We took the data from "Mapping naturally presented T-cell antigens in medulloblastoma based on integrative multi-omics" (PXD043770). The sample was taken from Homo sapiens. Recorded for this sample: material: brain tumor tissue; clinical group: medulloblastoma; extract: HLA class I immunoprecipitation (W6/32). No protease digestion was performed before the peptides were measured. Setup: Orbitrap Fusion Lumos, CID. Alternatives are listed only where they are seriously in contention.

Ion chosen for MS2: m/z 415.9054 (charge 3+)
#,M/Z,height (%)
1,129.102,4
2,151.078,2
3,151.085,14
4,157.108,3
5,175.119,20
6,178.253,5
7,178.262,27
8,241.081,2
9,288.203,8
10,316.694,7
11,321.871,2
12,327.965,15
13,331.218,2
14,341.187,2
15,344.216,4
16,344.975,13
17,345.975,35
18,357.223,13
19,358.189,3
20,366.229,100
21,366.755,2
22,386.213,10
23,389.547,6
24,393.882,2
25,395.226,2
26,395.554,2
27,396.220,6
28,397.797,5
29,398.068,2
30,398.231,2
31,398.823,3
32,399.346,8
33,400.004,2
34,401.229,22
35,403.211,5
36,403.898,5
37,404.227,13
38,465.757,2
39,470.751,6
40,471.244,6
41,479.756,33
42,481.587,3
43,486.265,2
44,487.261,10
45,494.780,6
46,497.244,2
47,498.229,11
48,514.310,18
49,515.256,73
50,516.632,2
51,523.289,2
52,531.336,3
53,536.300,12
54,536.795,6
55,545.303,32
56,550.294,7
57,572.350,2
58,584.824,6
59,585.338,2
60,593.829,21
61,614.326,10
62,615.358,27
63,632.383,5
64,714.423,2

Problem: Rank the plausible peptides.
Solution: RTQEVTSRIR (near certain)

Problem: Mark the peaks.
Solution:
- 157.11: y1-H2O
- 175.12: y1
- 288.20: y2
- 316.69: y5^2
- 357.22: y6-H2O^2
- 358.19: b6^2
- 366.23: y6^2
- 386.21: b3
- 470.75: b8-H2O^2
- 471.24: b8-NH3^2
- 479.76: b8^2
- 486.27: y8-NH3^2
- 487.26: a4
- 494.78: y8^2
- 497.24: b4-H2O
- 498.23: b4-NH3
- 514.31: y4-NH3
- 515.26: b4
- 531.34: y4
- 536.30: b9^2
- 536.80: y9-NH3^2
- 545.30: y9^2
- 614.33: b5
- 615.36: y5-NH3
- 632.38: y5
- 714.42: y6-NH3

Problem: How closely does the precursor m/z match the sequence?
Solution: Taking 415.9056 as the calculated m/z, the error equals -0.4 ppm.

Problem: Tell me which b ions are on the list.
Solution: b3, b4, b5, b6, b8 and b9.

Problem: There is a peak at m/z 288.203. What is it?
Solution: The ion at m/z 288.203 is y2, corresponding to the last 2 residues (IR), charge 1+.